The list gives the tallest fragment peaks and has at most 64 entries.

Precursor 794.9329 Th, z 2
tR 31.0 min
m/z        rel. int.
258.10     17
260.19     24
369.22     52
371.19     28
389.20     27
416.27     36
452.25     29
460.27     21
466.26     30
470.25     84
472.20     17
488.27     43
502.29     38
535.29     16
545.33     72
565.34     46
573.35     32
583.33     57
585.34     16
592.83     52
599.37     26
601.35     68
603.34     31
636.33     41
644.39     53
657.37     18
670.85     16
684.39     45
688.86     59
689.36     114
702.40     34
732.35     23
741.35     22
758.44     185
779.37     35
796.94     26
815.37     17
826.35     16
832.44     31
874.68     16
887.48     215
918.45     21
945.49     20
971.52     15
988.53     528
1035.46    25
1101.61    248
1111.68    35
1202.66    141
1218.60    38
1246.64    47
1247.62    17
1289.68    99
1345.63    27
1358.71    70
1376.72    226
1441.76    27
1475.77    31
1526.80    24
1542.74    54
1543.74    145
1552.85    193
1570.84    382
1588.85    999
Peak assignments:
  260.19 y2 +IK
  545.33 y5 +EGV
  644.39 y6 +V
  758.44 y7 +N
  887.48 y8 +E
  988.53 y9 +T
  1101.61 y10 +L
  1202.66 y11 +T
  1289.68 y12 +S
  1376.72 y13 +S
  688.86 y13 2+
  1475.77 y14 +V
  488.27 b5
  601.35 b6 +L
  702.40 b7 +T
  945.49 b9 +EN
  971.52 y9-NH3
  592.83 y11-H2O 2+
  636.33 y12-H2O 2+
  1358.71 y13-H2O
  369.22 b4-H2O
  470.25 b5-H2O
  583.33 b6-H2O
  684.39 b7-H2O
  460.27 a5
  573.35 a6
  389.20 internal-SSTL
  472.20 internal-ENVE
Candidate sequences:
- LVSSTLTENVEGVIK	firm
Theoretical neutral mass: 1587.8720 Da; Explained intensity: 49%; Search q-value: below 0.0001; Taxon: Periconia digitata; Observed mass: 1587.851 Da; Order not shown by the fragments: E11-V13, I14-K15

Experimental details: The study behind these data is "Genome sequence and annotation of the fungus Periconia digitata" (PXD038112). In terms of species, the sample is from Periconia digitata. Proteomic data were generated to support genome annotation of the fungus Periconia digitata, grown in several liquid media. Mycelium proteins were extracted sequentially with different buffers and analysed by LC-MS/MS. Sample conditions: strain: Y3 (CNCM I-4278); material: mycelium. Cleavage enzyme: trypsin. Instrument used: timsTOF Pro.